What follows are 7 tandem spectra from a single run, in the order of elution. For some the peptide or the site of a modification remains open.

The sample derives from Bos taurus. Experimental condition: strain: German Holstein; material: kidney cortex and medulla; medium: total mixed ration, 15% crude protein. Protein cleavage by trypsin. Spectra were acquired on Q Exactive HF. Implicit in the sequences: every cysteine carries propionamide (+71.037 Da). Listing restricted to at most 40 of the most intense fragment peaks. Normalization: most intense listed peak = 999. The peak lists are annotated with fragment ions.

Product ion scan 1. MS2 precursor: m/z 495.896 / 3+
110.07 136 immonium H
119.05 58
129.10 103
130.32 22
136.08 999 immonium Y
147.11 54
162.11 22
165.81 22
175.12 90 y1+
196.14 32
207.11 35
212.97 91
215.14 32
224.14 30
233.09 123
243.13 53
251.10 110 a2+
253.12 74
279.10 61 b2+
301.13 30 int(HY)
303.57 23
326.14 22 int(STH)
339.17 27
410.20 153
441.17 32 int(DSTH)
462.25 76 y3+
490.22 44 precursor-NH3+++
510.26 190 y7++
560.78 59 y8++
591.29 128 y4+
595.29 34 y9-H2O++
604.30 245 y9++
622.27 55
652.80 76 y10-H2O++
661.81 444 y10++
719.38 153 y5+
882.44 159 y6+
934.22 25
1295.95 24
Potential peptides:
1) YDSTHYKETWR	99%
Protein: Aldo-keto reductase family 1 member A1 (AKR1A1, Q3ZCJ2)
Species: Bos taurus
Order taken from the database: T9-W10

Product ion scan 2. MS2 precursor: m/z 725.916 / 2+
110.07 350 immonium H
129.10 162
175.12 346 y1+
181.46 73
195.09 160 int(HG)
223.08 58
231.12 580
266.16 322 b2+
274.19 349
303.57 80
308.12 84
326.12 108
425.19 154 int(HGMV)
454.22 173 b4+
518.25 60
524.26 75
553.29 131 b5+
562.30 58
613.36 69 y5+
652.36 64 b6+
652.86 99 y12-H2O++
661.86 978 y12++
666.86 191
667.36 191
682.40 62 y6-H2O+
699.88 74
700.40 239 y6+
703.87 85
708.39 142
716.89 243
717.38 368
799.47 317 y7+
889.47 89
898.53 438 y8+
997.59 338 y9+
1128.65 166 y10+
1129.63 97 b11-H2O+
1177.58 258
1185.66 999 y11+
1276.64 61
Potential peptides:
1) KHGMVVVSPVLER	99%
Protein: Beta-ureidopropionase 1 (UPB1, A0A3Q1MFR9)
Species: Bos taurus
Order taken from the database: P9-E12

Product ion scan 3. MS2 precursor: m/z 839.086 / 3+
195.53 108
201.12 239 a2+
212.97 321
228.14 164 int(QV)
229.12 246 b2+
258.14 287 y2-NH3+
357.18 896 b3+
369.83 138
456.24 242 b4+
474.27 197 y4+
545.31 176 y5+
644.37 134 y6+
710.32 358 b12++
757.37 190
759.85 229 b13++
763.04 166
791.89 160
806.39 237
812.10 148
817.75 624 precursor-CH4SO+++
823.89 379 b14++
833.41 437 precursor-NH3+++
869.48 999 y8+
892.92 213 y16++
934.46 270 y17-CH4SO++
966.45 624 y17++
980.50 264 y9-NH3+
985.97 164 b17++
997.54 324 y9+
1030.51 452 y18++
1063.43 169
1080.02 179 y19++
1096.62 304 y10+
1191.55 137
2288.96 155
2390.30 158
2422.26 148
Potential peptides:
1) VEQVKFDAM[Oxidation]SMHVQPQVAAQQK	50%
2) VEQVKFDAMSM[Oxidation]HVQPQVAAQQK	50%
The peaks do not settle the modification site.
Protein: Villin-1 (VIL1, Q3SZP7)
Species: Bos taurus

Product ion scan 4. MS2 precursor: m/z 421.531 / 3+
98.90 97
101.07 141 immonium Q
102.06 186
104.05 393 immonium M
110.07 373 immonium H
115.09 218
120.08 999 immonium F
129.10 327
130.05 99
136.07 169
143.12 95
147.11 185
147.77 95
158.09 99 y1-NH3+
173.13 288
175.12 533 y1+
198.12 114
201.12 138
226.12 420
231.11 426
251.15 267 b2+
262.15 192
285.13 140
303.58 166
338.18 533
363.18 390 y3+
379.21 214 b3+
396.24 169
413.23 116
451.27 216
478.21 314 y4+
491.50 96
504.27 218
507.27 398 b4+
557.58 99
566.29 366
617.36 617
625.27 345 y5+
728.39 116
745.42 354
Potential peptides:
1) HLQQMFDMGR	99%
Protein: Hydroxylysine kinase (HYKK, A5PJU6)
Species: Bos taurus
Order taken from the database: H1-L2, M8-G9

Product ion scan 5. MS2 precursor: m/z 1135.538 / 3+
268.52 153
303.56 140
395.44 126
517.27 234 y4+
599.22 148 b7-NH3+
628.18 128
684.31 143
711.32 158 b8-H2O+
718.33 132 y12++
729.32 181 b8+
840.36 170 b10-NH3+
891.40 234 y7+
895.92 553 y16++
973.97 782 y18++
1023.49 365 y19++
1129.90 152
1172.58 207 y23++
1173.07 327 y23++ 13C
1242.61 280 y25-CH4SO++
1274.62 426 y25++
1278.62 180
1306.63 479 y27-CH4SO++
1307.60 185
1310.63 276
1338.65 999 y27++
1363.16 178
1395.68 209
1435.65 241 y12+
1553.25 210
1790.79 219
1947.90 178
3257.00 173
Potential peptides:
1) GGWGSGNLGAGM[Oxidation]AGGLVGVGGIQGEKETMQDLNDR	90%
Protein: KRT18 protein (KRT18, A6H7D3)
Species: Bos taurus
Order taken from the database: G1-L8, G9-A10, G11-M12, A13-L16, G18-V19, G20-Q23, G24-T28, M29-D31, L32-R35

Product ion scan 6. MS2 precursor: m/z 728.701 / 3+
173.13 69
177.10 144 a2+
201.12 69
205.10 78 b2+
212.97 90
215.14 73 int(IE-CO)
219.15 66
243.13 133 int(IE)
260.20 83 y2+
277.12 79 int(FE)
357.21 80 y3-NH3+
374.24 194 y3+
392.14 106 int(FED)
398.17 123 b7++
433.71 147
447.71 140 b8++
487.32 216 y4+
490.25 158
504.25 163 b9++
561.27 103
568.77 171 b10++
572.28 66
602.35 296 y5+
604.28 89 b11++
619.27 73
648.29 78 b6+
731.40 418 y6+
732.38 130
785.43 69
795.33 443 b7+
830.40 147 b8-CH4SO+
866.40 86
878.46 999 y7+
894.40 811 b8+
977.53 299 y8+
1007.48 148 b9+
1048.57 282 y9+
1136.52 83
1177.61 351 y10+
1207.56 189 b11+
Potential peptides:
1) GFEKADM[Oxidation]VIEAVFEDLNLK	99%
Order taken from the database: G1-F2, E3-D6, L18-K19

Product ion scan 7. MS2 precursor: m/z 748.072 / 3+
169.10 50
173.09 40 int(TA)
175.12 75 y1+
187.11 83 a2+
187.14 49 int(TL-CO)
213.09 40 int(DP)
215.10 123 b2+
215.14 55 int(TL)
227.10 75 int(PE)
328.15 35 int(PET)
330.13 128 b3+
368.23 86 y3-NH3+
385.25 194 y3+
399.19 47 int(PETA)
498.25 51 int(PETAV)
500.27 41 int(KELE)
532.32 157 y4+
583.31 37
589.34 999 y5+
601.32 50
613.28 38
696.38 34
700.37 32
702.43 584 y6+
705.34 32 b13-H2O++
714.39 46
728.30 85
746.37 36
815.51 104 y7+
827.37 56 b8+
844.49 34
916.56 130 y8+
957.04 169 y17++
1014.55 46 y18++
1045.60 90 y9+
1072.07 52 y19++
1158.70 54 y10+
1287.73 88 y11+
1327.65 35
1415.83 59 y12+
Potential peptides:
1) VDDPETAVKELETLLGFPLR	99%
Protein: Acyl-CoA dehydrogenase family member 10 (LOC511425, A0AAA9TJ26)
Species: Bos taurus
Order taken from the database: P4-V8, P18-L19